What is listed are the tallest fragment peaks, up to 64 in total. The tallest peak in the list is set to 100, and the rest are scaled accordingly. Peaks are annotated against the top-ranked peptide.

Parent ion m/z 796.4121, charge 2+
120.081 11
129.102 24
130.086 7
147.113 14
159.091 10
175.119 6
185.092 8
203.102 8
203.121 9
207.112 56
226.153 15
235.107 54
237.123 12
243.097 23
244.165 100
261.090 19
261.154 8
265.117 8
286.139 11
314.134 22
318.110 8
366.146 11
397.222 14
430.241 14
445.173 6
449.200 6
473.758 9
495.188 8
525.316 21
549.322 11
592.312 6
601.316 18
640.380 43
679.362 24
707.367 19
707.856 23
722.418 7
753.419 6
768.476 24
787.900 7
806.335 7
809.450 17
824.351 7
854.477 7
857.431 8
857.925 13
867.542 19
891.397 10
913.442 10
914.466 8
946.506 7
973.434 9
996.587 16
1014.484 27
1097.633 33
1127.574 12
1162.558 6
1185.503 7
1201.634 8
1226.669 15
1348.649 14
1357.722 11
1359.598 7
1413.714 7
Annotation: 147.113 y1 +K, 244.165 y2 +P, 430.241 y3 +W, 640.380 y5 +PL, 768.476 y6 +K, 867.542 y7 +V, 996.587 y8 +E, 1097.633 y9 +T, 549.322 y9^2+, 1226.669 y10 +E, 1357.722 y11 +M, 679.362 y11^2+, 235.107 b2 +SF, 366.146 b3 +M, 495.188 b4 +E, 824.351 b7 +TEV, 1162.558 b10 +KPL, 1348.649 b11 +W, 129.102 y1-18, 130.086 y1-17, 226.153 y2-18, 525.316 y4-18, 806.335 b7-18, 207.112 a2, 787.900 p-17^2+, 261.090 int. ME, 397.222 int. PLW, 120.081 immonium F, 159.091 immonium W
Candidates, best first:
1) SFMETEVKPLWPK (confidence 99%)
Modifications: none | Share of listed intensity explained: 62% | Cleavages seen: 10 of 12 | From protein: Ubinuclein-2 (UBN2, Q6ZU65) | Measured neutral mass: 1590.810 Da

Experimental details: The sample analysed here came from Homo sapiens. Sample details: strain: K562; treatment: none (nuclear proteome); extract: nuclear extract, FASP digest; method: label-free, SAX fractionation; fraction: SAX pH 8. The proteins underwent trypsin digestion. Dissociation method: HCD.